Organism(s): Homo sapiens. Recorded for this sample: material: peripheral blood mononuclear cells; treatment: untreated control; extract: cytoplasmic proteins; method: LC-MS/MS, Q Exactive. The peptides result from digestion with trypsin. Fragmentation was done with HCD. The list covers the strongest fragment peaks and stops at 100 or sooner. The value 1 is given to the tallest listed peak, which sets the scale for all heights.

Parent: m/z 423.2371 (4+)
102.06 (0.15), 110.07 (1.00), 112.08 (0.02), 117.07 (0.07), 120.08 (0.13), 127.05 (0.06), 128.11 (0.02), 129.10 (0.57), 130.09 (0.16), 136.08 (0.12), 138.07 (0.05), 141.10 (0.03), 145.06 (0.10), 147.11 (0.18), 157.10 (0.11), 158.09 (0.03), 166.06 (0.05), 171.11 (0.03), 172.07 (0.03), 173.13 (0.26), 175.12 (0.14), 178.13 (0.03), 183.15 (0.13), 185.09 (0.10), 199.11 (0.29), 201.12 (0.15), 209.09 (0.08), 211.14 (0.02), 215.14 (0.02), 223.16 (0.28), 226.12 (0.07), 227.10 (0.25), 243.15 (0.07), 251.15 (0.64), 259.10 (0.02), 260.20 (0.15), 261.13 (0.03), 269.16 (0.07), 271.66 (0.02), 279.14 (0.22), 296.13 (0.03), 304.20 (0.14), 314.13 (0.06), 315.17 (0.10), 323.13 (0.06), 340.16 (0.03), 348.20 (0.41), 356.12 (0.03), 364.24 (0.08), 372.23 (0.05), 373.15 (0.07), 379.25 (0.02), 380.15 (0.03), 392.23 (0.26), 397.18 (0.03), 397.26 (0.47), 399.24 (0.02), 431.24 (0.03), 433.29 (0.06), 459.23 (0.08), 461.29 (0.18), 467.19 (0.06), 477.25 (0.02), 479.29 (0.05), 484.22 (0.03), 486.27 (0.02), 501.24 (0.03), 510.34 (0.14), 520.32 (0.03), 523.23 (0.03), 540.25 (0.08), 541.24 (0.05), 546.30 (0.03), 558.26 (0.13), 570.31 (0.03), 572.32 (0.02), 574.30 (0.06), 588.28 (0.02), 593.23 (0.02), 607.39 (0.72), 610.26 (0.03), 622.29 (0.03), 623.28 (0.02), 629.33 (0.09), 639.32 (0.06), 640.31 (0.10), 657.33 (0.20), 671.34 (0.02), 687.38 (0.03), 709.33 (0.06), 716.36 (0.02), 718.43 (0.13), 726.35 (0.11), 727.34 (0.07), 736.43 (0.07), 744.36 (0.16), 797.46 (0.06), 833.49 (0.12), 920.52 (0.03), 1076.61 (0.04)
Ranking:
* ISGNNKGVSPEPIHLK (prob. 0.99)
Formula: C74H124N22O23
Precursor mass error: -1.0 ppm
Organism: Homo sapiens
Precursor neutral mass: 1688.919 Da
Peak labels: 147.11 [y1], 260.20 [y2], 397.26 [y3], 510.34 [y4], 607.39 [y5], 304.20 [y5++], 736.43 [y6], 833.49 [y7], 920.52 [y8], 1076.61 [y10], 201.12 [b2], 671.34 [b7], 129.10 [y1-H2O], 130.09 [y1-NH3], 379.25 [y3-H2O], 718.43 [y6-H2O], 173.13 [a2], 259.10 [internal-SGN], 296.13 [internal-SPE-H2O], 314.13 [internal-SPE], 348.20 [internal-PIH], 364.24 [internal-IHL], 372.23 [internal-KGVS], 373.15 [internal-SGNN], 399.24 [internal-NKGV], 461.29 [internal-PIHL], 477.25 [internal-EPIH], 574.30 [internal-PEPIH], 687.38 [internal-PEPIHL], 102.06 [Imm-E], 110.07 [Imm-H]